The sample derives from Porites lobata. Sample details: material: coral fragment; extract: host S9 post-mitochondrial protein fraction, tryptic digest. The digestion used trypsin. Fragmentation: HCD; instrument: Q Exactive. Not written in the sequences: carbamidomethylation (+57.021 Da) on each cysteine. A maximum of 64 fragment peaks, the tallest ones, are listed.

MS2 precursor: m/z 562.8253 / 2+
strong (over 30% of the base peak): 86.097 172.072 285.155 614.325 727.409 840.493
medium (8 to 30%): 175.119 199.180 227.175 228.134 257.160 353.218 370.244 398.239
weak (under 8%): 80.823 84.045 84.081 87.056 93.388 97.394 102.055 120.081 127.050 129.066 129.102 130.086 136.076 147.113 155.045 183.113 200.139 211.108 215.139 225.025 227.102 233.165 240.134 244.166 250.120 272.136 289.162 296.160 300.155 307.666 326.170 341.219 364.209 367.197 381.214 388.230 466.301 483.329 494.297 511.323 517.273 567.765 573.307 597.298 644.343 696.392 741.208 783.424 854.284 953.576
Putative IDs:
* GNIIIPEVNR [99%]
PTMs: none | Error: +1.0 ppm | Share of listed intensity explained: 85% | Bond coverage: 8 of 9 | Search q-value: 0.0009 | Source protein: Peptidase M20 dimerisation domain-containing protein (PLOB_00001864, A0ABN8Q3K1) | Species: Porites lobata | Observed mass: 1123.636 Da | Order not shown by the fragments: G1-N2
Marked peaks:
immonium E-H2O	84.045
immonium L/I	86.097
immonium N	87.056
immonium E	102.055
b(2)-NH3	155.045
b(2)	172.072
y(1)	175.119
int(II-CO)	199.180
int(NI-CO)	200.139
int(PE)	227.102
int(II)	227.175
int(NI)	228.134
a(3)	257.160
y(2)-NH3	272.136
b(3)	285.155
y(2)	289.162
y(5)²⁺	307.666
int(PEV)	326.170
int(NII)	341.219
y(6)²⁺	364.209
a(4)	370.244
b(4)-NH3	381.214
y(3)	388.230
b(4)	398.239
a(5)	483.329
b(5)-NH3	494.297
b(5)	511.323
y(4)	517.273
y(5)-NH3	597.298
y(5)	614.325
y(6)	727.409
y(7)	840.493
y(8)	953.576